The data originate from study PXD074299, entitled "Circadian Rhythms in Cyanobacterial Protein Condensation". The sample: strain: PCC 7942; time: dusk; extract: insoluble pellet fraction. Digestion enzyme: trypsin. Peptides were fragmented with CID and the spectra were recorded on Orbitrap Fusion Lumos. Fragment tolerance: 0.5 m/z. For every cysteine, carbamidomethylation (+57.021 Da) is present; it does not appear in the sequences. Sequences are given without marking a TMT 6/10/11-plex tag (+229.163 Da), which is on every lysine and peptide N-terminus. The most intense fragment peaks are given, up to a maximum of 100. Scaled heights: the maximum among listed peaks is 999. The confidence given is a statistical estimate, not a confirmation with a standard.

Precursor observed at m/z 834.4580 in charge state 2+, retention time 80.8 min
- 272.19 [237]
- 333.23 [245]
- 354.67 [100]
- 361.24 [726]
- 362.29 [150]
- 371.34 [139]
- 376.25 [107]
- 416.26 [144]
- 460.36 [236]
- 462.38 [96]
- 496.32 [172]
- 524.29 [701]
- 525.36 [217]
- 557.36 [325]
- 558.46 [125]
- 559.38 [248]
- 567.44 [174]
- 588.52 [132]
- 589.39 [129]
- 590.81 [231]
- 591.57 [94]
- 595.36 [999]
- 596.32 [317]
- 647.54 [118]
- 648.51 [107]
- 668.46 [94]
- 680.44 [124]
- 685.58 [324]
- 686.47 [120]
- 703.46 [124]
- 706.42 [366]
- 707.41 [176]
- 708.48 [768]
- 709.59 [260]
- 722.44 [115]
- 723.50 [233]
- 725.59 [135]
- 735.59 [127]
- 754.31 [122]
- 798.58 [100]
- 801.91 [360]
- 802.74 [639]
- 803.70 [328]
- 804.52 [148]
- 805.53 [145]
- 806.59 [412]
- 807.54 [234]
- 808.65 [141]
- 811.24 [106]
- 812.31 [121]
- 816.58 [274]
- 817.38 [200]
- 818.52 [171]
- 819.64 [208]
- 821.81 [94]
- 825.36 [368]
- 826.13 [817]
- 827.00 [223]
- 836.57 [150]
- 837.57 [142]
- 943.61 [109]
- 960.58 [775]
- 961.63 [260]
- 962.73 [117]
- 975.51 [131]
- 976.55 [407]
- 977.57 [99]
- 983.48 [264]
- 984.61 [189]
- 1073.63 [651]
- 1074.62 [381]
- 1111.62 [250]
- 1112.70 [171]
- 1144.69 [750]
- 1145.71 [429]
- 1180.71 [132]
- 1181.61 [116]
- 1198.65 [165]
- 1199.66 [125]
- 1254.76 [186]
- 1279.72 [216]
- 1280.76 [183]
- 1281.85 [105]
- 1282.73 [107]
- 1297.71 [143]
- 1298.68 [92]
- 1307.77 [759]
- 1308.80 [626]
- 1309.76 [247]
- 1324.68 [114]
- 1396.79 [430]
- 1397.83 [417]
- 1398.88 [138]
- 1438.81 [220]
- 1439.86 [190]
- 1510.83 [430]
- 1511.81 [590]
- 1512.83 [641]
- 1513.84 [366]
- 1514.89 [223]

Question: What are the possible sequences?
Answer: MYALQFQSVVPR
Reliability: 0.99

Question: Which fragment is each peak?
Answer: 272.19: y2 | 333.23: a1 | 361.24: b1 | 362.29: b1 13C | 371.34: y3 | 496.32: a2 | 524.29: b2 | 525.36: b2 13C | 557.36: y5 | 558.46: y5 13C | 567.44: a3 | 595.36: b3 | 596.32: b3 13C | 680.44: a4 | 685.58: y6 | 686.47: y6 13C | 708.48: b4 | 709.59: b4 13C | 825.36: precursor-H2O++ | 836.57: b5 | 960.58: y8 | 961.63: y8 13C | 983.48: b6 | 984.61: b6 13C | 1073.63: y9 | 1074.62: y9 13C | 1111.62: b7 | 1112.70: b7 13C | 1144.69: y10 | 1145.71: y10 13C | 1180.71: b8-H2O | 1198.65: b8 | 1199.66: b8 13C | 1279.72: b9-H2O | 1280.76: b9-H2O 13C | 1297.71: b9 | 1298.68: b9 13C | 1307.77: y11 | 1308.80: y11 13C | 1396.79: b10 | 1397.83: b10 13C

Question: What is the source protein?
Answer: Glutathione synthetase (gshB, O32463), residues 134 to 145.

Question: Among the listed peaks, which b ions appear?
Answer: b1, b2, b3, b4, b5, b6, b7, b8, b9 and b10.

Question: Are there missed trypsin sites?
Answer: Missed cleavages: none.